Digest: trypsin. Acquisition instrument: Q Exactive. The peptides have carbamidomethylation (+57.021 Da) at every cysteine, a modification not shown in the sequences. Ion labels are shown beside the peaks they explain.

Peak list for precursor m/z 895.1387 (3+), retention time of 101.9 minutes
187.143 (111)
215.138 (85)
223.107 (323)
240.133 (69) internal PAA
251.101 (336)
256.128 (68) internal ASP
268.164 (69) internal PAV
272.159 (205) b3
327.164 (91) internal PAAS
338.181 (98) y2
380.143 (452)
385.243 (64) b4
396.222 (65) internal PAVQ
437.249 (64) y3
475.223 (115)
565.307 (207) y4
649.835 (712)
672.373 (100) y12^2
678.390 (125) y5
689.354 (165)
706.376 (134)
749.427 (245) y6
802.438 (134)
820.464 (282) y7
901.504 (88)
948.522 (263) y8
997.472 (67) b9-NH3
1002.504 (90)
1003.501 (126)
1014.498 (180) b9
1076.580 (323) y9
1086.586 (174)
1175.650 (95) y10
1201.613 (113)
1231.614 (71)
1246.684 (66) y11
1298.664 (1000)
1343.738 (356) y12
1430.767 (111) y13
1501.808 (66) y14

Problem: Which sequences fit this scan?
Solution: TAVIQCVNQPAASPAVQQAAIQVYR
Est. probability: 99%

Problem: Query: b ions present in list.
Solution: b3, b4 and b9.

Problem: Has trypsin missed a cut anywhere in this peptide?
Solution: None.